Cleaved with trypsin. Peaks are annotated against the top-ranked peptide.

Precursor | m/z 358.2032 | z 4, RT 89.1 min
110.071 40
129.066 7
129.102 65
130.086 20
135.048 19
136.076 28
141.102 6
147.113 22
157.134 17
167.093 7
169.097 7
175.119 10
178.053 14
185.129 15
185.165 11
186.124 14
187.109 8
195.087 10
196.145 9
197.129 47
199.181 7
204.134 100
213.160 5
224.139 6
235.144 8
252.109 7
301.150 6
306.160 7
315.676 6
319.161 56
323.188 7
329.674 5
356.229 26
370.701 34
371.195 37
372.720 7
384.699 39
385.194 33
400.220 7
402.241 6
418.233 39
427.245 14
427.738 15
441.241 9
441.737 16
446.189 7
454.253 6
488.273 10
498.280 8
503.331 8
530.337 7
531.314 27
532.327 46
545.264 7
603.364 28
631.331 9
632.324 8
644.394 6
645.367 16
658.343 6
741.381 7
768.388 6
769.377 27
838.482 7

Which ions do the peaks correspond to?
147.113 y(1); 204.134 y(2); 319.161 y(3); 418.233 y(4); 531.314 y(5); 644.394 y(6); 838.482 y(8); 488.273 y(9)++; 129.102 y(1)-H2O; 130.086 y(1)-NH3; 186.124 y(2)-H2O; 187.109 y(2)-NH3; 301.150 y(3)-H2O; 400.220 y(4)-H2O; 224.139 b(2)-H2O; 631.331 b(6)-H2O; 768.388 b(7)-H2O; 769.377 b(7)-NH3; 384.699 b(7)-H2O++; 385.194 b(7)-NH3++; 441.241 b(8)-H2O++; 441.737 b(8)-NH3++; 498.280 b(9)-NH3++; 167.093 int(HG-CO); 185.165 int(LV-CO); 195.087 int(HG); 213.160 int(LV); 252.109 int(NH); 446.189 int(NHGH); 110.071 immonium H

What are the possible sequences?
{"QLVNHGHILVDGK": "near certain, 99%"}

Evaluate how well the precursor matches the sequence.
With a calculated m/z of 358.2032, the error comes to 0.0 ppm.

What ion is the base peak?
At m/z 204.134: y(2), corresponding to the last 2 residues (GK), charge 1+.